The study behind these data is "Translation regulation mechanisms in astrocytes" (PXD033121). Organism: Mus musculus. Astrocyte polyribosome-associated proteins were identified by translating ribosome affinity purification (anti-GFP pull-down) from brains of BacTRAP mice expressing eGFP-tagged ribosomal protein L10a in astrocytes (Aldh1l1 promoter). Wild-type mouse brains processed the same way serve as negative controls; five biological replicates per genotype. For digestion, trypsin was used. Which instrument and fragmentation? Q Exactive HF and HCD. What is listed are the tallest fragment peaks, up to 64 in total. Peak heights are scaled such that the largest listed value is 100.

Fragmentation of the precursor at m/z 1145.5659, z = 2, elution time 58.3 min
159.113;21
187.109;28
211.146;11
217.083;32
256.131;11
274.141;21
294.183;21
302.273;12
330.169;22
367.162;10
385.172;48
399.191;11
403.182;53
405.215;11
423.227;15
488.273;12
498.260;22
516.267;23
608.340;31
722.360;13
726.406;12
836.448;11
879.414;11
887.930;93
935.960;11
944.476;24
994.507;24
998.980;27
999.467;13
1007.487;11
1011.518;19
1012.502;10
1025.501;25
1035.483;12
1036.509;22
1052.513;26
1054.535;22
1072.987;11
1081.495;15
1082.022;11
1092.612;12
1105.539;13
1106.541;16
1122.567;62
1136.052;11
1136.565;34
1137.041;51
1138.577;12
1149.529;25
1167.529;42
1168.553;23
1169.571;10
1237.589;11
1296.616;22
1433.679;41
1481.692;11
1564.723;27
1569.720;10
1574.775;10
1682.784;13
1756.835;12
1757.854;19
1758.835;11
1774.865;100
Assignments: 294.183 is y2 +FK | 423.227 is y3 +E | 608.340 is y5 +GK | 1168.553 is y9 | 1296.616 is y10 +Q | 1433.679 is y11 +H | 1564.723 is y12 +M | 1774.865 is y14 +PI | 887.930 is y14(2+) | 944.476 is y15(2+) +L | 1052.513 is y17(2+) +SE | 187.109 is b2 +SV | 274.141 is b3 +S | 403.182 is b4 +E | 516.267 is b5 +L | 726.406 is b7 +PI | 994.507 is b9 +MH | 1122.567 is b10 +Q | 1237.589 is b11 +D | 1682.784 is b14 +W(+31.99)LN | 998.980 is b17(2+) +GKE | 405.215 is y3-H2O | 1036.509 is y8-NH3 | 1756.835 is y14-H2O | 1757.854 is y14-NH3 | 879.414 is y14-NH3(2+) | 935.960 is y15-NH3(2+) | 256.131 is b3-H2O | 385.172 is b4-H2O | 498.260 is b5-H2O | 1105.539 is b10-NH3 | 159.113 is a2 | 488.273 is a5 | 1136.565 is precursor-H2O(2+) | 1137.041 is precursor-NH3(2+) | 211.146 is int(LP) | 217.083 is int(SE) | 330.169 is int(SEL) | 1106.541 is b10-NH3 M+1
Assignment: SVSELPIMHQDW(+31.99)LNGKEFK - probable, 85%
PTMs: dioxidation on W12 | Chemical formula: C102H156N26O32S | Calculated monoisotopic mass: 2289.1100 Da | Share of listed intensity explained: 75% | Bond coverage: 12 of 18 | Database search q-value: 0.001 | Observed mass: 2289.117 Da | Order not fixed by the main ion series: S1-V2, P6-I7, W12-N14, G15-K16, F18-K19